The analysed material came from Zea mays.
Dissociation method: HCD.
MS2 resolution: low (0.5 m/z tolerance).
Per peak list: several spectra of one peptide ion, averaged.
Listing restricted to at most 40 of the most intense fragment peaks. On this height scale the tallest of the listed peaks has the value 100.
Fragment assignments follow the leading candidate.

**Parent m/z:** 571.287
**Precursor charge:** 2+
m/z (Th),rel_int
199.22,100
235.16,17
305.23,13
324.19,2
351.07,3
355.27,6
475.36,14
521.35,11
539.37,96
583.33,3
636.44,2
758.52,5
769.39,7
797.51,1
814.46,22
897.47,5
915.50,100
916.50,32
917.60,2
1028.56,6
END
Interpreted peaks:
mz,ion
199.22,a2
305.23,y3
521.35,y5-H2O
539.37,y5
636.44,y6-H2O
814.46,y7
897.47,y8-H2O
915.50,y8
916.50,y8 isotope
1028.56,y9
Rank 1: LITC[Carbamidomethyl]DPHASK
Assignment confidence: 0.99
Could also be: -
Modifications: carbamidomethylation on C4
Monoisotopic mass: 1140.5597 Da
Matched intensity: 87%
Stretches of unproven order: C4-D5, P6-H7, A8-K10